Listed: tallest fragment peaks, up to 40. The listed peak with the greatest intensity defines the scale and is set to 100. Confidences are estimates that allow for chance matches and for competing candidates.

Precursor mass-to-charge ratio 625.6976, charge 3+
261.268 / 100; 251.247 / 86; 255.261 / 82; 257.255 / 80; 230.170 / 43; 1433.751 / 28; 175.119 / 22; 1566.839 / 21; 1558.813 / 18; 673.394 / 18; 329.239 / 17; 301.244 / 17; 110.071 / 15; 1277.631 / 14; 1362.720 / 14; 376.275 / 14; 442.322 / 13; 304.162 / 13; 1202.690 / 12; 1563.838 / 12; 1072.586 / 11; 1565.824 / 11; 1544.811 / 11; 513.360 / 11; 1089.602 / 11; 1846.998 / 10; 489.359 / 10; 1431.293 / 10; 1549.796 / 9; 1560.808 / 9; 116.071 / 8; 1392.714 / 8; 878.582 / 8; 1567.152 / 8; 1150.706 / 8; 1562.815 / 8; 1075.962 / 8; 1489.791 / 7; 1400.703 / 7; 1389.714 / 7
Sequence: [TMT6plex]-VIAC[Carbamidomethyl]IGEK[TMT6plex]IEER, 99%
PTMs: a TMT 6/10/11-plex tag on the N-terminus, carbamidomethylation on C4 and a TMT 6/10/11-plex tag on K8; Theoretical neutral mass: 1874.0701 Da; Error: +0.5 ppm; Intensity explained: 28%; Bond coverage: 7 of 11; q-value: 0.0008; Measured neutral mass: 1874.071 Da
Marked peaks: 175.119 -> y1; 230.170 -> cleaved tag; 301.244 -> a1; 304.162 -> y2; 329.239 -> b1; 442.322 -> b2; 513.360 -> b3; 673.394 -> b4; 1072.586 -> y7-NH3; 1089.602 -> y7; 1202.690 -> y8; 1362.720 -> y9; 1433.751 -> y10

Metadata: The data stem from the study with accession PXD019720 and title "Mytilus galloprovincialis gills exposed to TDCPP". The sample was prepared from Mytilus galloprovincialis. The sample: run type: fraction series; material: gills; mixed conditions: control, solvent control (acetone) and TDCPP 10 µg/L at 7 and 28 days; extract: high pH reversed-phase peptide fraction; fraction: fraction 5. The enzyme used for digestion was trypsin. Data were collected on LTQ Orbitrap Elite.